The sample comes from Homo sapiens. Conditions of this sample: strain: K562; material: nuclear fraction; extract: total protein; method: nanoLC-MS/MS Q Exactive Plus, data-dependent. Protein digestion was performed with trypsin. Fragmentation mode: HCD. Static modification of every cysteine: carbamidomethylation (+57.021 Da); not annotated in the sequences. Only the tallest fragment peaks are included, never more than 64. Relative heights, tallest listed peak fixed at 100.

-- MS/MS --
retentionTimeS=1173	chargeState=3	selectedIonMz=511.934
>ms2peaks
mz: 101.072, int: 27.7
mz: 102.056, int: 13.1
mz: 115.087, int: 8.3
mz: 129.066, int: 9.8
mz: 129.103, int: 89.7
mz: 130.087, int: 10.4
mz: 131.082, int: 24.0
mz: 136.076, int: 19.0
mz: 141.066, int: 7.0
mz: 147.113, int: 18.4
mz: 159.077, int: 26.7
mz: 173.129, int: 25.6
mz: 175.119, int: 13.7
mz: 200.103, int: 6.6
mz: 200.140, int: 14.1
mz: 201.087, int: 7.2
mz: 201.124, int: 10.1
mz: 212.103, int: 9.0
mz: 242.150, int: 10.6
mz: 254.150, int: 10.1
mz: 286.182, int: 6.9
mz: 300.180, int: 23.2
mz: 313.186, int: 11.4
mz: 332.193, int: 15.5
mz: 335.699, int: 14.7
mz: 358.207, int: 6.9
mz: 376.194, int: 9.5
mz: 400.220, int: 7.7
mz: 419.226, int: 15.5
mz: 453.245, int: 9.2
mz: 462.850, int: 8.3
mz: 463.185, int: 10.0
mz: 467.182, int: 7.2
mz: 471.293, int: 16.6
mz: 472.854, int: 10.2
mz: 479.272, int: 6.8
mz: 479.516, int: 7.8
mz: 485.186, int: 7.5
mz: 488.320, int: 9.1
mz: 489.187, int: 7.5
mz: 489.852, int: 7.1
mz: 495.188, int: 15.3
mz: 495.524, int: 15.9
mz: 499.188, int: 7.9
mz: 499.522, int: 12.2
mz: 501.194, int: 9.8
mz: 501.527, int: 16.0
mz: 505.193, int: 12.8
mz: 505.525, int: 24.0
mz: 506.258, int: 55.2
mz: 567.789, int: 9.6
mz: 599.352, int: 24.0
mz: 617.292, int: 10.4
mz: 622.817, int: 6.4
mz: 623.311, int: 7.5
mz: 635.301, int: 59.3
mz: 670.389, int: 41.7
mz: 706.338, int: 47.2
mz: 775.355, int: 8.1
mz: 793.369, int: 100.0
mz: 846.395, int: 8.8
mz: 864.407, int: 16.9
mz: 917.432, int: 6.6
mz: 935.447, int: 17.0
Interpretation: AKASIQAASAESSGQK (near certain, 99%)
Modifications: none; Calculated monoisotopic mass: 1532.7794 Da; Share of listed intensity explained: 73%; Bond coverage: 12 of 15; Protein's organism: Homo sapiens; Precursor neutral mass: 1532.780 Da; Order taken from the database: A1-K2, A3-S4, G14-Q15
Matched peaks: {"immonium Q": 101.072, "immonium E": 102.056, "y1-H2O": 129.103, "y1-NH3": 130.087, "AS-CO internal": 131.082, "AS-H2O internal": 141.066, "y1": 147.113, "AS internal": 159.077, "SI-CO internal": 173.129, "QA internal": 200.103, "b2": 200.140, "AE internal": 201.087, "SI internal": 201.124, "IQ internal": 242.150, "b3-NH3": 254.150, "b6(2+)": 300.180, "IQA internal": 313.186, "y3": 332.193, "b7(2+)": 335.699, "b4": 358.207, "ASIQ internal": 400.220, "y4": 419.226, "b5": 471.293, "y5": 506.258, "b6": 599.352, "y6-H2O": 617.292, "y13-H2O(2+)": 623.311, "y6": 635.301, "b7": 670.389, "y7": 706.338, "y8-H2O": 775.355, "y8": 793.369, "y9-H2O": 846.395, "y9": 864.407, "y10-H2O": 917.432, "y10": 935.447}